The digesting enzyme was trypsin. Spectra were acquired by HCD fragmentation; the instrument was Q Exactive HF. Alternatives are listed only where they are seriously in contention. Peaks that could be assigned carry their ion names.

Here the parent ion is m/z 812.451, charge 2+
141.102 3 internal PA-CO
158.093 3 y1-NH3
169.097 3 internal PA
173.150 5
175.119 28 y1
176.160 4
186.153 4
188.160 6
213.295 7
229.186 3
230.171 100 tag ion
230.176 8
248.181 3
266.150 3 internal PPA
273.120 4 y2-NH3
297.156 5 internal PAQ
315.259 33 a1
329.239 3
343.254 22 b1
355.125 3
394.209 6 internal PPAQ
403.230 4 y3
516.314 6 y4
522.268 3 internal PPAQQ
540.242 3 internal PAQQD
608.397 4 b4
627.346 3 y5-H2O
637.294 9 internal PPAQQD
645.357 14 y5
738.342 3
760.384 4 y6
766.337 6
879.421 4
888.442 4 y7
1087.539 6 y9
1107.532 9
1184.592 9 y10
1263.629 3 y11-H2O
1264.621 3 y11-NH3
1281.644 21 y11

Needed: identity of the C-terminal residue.
Arginine (R)

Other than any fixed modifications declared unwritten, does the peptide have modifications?
Yes, report a TMT 6/10/11-plex tag on the N-terminus.

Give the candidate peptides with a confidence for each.
(tmt)-LPPAQQDEIIDR
Certainty: 99%
Alternatives: none

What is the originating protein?
Uncharacterized protein C1orf198 homolog (Q8C3W1), residues 61 to 72.

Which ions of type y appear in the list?
y1, y3, y4, y5, y6, y7, y9, y10 and y11.